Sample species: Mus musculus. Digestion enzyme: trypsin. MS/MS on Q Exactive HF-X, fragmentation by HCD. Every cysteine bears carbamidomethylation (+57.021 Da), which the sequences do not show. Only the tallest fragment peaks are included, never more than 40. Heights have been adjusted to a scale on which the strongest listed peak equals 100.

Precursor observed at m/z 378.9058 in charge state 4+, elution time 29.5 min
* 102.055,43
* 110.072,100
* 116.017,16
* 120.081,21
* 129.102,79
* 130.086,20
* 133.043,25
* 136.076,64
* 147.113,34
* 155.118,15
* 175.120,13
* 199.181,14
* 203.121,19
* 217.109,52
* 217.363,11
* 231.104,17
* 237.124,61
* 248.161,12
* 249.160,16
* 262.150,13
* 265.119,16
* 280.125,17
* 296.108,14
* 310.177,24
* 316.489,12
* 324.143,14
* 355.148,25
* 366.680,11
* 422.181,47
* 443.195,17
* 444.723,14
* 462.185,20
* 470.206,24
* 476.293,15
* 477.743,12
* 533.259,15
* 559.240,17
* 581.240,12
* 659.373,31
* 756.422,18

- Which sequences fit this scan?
  HWHEGCFHCSR (0.99)

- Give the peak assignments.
  H immonium 110.07, y3 422.18, E immonium 102.06, C(cam) immonium 133.04, F immonium 120.08, y7²⁺ 462.19, b3-H2O 443.20, y4²⁺ 280.13, b3²⁺ 231.10, y4 559.24, b2 324.14, y1 175.12, y2 262.15

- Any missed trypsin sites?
  There are none.

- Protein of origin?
  Four and a half LIM domains protein 2 (Fhl2, O70433), residues 60 to 70.